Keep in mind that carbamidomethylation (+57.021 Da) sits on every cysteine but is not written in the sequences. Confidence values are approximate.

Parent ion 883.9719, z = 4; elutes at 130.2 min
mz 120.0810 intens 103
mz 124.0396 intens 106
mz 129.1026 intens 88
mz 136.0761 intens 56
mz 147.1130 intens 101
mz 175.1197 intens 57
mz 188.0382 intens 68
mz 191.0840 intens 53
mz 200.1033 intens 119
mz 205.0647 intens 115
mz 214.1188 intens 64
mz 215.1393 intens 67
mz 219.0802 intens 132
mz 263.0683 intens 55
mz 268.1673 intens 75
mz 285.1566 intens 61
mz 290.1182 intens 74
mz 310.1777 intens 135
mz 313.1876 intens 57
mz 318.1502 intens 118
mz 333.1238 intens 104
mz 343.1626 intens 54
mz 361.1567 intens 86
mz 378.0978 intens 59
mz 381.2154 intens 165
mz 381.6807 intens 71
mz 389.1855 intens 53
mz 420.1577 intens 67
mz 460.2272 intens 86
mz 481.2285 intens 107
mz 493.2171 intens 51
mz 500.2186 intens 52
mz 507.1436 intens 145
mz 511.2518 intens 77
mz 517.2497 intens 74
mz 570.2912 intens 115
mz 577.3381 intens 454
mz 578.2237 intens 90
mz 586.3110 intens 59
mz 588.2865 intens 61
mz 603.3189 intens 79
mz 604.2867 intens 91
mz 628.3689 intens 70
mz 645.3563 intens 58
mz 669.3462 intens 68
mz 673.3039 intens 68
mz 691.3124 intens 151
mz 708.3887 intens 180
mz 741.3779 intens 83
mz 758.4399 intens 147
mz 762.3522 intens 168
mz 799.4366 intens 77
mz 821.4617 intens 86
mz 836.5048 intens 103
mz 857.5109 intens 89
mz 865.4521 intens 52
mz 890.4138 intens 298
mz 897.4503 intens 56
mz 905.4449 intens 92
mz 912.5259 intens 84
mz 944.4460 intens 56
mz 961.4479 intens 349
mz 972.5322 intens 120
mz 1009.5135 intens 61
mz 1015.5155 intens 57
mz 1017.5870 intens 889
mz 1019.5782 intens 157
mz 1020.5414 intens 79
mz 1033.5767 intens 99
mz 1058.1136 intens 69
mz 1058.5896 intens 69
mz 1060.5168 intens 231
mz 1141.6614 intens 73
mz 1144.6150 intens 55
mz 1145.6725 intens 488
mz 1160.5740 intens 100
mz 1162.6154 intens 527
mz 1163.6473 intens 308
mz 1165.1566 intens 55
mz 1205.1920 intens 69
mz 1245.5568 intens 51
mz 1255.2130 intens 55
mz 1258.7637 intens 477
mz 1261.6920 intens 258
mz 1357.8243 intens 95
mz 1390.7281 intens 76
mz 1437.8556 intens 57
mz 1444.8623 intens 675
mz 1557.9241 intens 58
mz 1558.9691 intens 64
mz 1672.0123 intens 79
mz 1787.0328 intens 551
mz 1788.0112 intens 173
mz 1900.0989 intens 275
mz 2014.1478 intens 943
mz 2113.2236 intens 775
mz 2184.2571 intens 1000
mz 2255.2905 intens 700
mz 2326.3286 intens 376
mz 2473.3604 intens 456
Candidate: GM[Oxidation]QSSALAQAVM[Oxidation]AAAVNIDNLSVIKPVIMPVAYK 99%
Elemental formula: C155H262N40O47S3
Theoretical neutral mass: 3531.8503 Da
Intensity explained: 70%
Bond coverage: 29 of 33
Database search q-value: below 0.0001
Precursor neutral mass: 3531.858 Da
What each peak is: 147.11 = y1 | 310.18 = y2 | 381.22 = y3 | 577.34 = y5 | 708.39 = y6 | 821.46 = y7 | 1017.59 = y9 | 1145.67 = y10 | 1258.76 = y11 | 1357.82 = y12 | 1444.86 = y13 | 1557.92 = y14 | 1672.01 = y15 | 836.50 = y15++ | 1787.03 = y16 | 1900.10 = y17 | 2014.15 = y18 | 2113.22 = y19 | 2184.26 = y20 | 2255.29 = y21 | 2326.33 = y22 | 2473.36 = y23 | 205.06 = b2 | 333.12 = b3 | 420.16 = b4 | 578.22 = b6 | 691.31 = b7 | 762.35 = b8 | 890.41 = b9 | 961.45 = b10 | 1060.52 = b11 | 129.10 = y1-H2O | 673.30 = b7-H2O | 897.45 = b10-CH4SO | 191.08 = M[Oxidation]A-CO internal | 200.10 = AQ internal | 214.12 = VN internal | 219.08 = M[Oxidation]A internal | 268.17 = PVA internal | 285.16 = AVN internal | 290.12 = M[Oxidation]AA internal | 313.19 = LAQ internal | 318.15 = AVM[Oxidation] internal | 343.16 = NID internal | 361.16 = M[Oxidation]AAA internal | 389.19 = AVM[Oxidation]A internal | 136.08 = Y immonium

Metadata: Taxonomy: Staphylococcus aureus. The enzyme used for digestion was trypsin. Instrument: Orbitrap Fusion Lumos.